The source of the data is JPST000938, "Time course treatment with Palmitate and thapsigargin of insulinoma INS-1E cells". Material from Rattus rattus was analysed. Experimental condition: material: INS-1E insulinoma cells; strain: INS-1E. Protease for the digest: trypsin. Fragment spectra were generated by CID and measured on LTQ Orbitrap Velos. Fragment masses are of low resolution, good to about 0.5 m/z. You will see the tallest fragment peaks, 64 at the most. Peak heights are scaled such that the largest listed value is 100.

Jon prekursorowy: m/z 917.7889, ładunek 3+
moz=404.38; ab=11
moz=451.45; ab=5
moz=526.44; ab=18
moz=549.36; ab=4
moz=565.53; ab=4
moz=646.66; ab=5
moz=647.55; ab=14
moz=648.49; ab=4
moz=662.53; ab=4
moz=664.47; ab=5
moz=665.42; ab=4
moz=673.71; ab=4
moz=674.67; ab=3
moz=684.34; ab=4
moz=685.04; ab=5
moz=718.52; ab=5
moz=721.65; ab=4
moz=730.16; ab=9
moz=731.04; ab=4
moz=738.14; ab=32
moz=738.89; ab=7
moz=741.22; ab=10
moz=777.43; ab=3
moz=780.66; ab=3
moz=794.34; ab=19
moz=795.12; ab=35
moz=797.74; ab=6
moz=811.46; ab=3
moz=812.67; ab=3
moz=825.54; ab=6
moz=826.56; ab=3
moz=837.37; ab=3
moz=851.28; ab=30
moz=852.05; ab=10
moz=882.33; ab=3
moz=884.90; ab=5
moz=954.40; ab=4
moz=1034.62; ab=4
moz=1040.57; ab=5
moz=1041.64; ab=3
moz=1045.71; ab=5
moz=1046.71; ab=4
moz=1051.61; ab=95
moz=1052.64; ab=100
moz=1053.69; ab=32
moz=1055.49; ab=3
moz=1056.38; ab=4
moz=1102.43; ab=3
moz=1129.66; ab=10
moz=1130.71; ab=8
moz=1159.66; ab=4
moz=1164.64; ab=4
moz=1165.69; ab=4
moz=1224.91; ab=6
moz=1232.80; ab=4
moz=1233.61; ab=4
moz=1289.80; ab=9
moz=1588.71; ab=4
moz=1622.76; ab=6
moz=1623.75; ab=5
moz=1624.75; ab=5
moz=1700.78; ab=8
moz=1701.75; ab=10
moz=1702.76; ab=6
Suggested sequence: [iTRAQ8plex]-VFIM[Dioxidation]DNC[Carbamidomethyl]EELIPEYLNFIR
Estimated confidence: 0.85
Modifications: an iTRAQ 8-plex tag on the N-terminus, dioxidation on M4 and carbamidomethylation on C7
Molecular formula: C117[13C]7H191N28[15N]O37S2
Mass error: -5.6 ppm
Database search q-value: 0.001
Measured neutral mass: 2750.345 Da
Stretches of unproven order: F2-I3, M4-E9, P12-E13, N16-F17, I18-R19
Labelled peaks:
404.38  b(1)
526.44  y(8)++
549.36  y(4)
647.55  b(3)-NH3
648.49  b(3)-NH3 isotope
662.53  y(5)
664.47  b(3)
738.14  b(9)++
794.34  b(10)++
825.54  y(6)
826.56  y(6) isotope
851.28  b(11)++
1034.62  y(8)-NH3
1045.71  b(14)++
1051.61  y(8)
1164.64  y(9)
1232.80  b(17)++
1700.78  b(11)
1701.75  b(11) isotope